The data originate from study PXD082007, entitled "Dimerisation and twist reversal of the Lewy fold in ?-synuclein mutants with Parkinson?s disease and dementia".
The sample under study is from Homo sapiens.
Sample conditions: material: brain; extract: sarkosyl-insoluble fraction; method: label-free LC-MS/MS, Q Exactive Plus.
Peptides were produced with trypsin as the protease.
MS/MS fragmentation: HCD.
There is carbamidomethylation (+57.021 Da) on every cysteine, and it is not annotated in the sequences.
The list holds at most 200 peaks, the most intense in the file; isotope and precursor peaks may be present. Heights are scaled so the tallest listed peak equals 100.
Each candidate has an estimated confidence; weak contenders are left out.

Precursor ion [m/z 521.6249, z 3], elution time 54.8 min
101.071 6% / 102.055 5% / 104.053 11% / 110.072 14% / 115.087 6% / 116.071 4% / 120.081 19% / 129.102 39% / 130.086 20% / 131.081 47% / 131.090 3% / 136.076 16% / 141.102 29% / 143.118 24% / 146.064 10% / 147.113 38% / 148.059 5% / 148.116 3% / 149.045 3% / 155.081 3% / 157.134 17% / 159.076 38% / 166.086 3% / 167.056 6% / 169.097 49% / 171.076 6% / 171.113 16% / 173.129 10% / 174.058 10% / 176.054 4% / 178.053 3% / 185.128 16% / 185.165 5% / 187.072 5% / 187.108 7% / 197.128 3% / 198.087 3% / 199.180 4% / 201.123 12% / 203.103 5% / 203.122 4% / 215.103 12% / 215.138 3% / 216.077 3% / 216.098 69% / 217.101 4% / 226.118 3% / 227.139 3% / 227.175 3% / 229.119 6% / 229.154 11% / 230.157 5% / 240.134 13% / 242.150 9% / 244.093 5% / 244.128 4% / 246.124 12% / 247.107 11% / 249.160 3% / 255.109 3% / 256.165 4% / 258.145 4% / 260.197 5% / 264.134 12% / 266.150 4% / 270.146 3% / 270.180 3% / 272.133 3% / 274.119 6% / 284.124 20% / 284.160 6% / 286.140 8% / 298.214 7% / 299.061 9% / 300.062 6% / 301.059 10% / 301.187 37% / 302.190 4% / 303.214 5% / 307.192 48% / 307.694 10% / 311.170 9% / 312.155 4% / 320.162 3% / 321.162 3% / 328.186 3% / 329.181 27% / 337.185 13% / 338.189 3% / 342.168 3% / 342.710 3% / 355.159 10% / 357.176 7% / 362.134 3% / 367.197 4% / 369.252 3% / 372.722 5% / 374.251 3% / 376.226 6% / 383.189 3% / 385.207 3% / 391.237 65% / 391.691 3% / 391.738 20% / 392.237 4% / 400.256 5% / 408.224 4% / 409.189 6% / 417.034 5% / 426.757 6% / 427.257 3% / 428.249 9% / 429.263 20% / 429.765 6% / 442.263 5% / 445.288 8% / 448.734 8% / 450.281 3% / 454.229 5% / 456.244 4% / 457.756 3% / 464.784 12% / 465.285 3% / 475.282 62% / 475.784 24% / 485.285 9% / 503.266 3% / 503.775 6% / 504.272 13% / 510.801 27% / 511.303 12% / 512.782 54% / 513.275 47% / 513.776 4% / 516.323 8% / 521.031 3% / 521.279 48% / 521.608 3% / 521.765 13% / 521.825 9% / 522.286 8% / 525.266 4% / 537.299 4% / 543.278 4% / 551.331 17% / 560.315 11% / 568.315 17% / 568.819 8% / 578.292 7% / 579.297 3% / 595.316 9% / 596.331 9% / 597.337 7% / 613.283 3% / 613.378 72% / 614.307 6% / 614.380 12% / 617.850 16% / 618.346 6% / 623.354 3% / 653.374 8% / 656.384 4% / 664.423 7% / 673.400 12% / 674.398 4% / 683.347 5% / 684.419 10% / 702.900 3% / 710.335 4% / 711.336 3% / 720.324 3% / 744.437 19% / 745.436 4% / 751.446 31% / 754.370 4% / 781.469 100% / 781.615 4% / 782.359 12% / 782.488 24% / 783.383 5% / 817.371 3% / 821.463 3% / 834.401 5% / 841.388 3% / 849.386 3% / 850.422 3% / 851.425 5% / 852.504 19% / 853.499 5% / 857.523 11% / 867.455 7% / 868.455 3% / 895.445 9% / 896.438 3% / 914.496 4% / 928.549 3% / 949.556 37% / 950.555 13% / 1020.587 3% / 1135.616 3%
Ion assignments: 147.113: y1+ +K | 303.214: y2+ +R | 374.251: y3+ +A | 445.288: y4+ +A | 516.323: y5+ +A | 613.378: y6+ +P | 307.192: y6++ | 684.419: y7+ +A | 342.710: y7++ | 781.469: y8+ +P | 391.237: y8++ | 852.504: y9+ +A | 426.757: y9++ | 949.556: y10+ +P | 475.282: y10++ | 1020.587: y11+ +A | 510.801: y11++ | 1135.616: y12+ +D | 568.315: y12++ | 617.850: y13++ +V | 702.900: y15++ +GL | 159.076: b2+ +SA | 216.098: b3+ +G | 329.181: b4+ +L | 428.249: b5+ +V | 543.278: b6+ +D | 129.102: y1-H2O+ | 130.086: y1-NH3+ | 198.087: b3-H2O+ | 311.170: b4-H2O+ | 525.266: b6-H2O+ | 131.081: a2+ | 301.187: a4+ | 400.256: a5+ | 141.102: internal AP-CO | 143.118: internal GL-CO | 169.097: internal AP | 171.113: internal GL | 187.072: internal DA | 187.108: internal VD-CO | 215.103: internal VD | 240.134: internal APA | 242.150: internal AGL | 266.150: internal PAP | 270.180: internal GLV | 284.124: internal DAP | 286.140: internal VDA | 328.186: internal LVD | 337.185: internal APAP | 355.159: internal DAPA | 383.189: internal VDAP | 385.207: internal GLVD | 408.224: internal PAPAA | 131.090: y1-NH3+ M+1 | 148.116: y1+ M+1 | 217.101: b3+ M+1 | 302.190: a4+ M+1 | 307.694: y6++ M+1 | 338.189: internal APAP M+1 | 391.738: y8++ M+1 | 392.237: y8++ M+2 | 427.257: y9++ M+1 | 475.784: y10++ M+1 | 511.303: y11++ M+1 | 568.819: y12++ M+1 | 614.380: y6+ M+1 | 618.346: y13++ M+1 | 950.555: y10+ M+1
Possible sequences:
1. SAGLVDAPAPAPAAARK, probability 0.99
PTMs: none
Elemental formula: C68H115N21O21
Monoisotopic mass: 1561.8576 Da
Share of listed intensity explained: 55%
Bonds covered: 15 of 16
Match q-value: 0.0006
From protein: Synapsin-2 (SYN2, Q92777)
Protein's organism: Homo sapiens
Order not shown by the fragments: S1-A2